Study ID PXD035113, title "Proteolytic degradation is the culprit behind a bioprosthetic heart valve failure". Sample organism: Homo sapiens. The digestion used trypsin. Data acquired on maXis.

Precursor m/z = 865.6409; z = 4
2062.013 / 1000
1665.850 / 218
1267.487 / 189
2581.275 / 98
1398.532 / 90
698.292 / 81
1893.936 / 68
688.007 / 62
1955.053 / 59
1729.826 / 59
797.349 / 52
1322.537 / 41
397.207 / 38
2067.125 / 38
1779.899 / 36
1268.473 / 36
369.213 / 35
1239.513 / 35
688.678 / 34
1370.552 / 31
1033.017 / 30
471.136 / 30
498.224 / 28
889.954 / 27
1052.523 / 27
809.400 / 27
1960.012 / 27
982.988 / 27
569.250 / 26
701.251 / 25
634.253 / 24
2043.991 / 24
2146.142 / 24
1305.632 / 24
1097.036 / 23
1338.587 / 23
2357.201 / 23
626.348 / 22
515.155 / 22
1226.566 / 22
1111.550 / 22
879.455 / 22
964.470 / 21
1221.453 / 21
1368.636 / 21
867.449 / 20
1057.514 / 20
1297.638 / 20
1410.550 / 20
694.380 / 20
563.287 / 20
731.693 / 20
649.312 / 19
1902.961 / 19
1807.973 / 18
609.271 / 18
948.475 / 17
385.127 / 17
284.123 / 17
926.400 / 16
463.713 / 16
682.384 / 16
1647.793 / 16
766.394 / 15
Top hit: SHC[+57.0215]IAEVEN[-17.0265]DEMPADLPSLAADFVESKDVC[+57.0215]K
Probability: 70%
Marked peaks: y8 (964.470), y9 (1111.550), y10 (1226.566), y11^2 (649.312), y12 (1368.636), y16^2 (889.954), y17 (1893.936), y18^2 (982.988), y19 (2062.013), y19^3 (688.007), y20^2 (1097.036), y20^3 (731.693), b3 (385.127), b5 (569.250), b6 (698.292), b7 (797.349), b8 (926.400), b8^2 (463.713), b11 (1267.487), b11^2 (634.253), b12 (1398.532), y15-H2O (1647.793), y19-H2O (2043.991), b23-H2O^2 (1239.513), PAD internal (284.123), PSLA internal (369.213), PADL internal (397.207), EN[-17.0265]DE internal (471.136)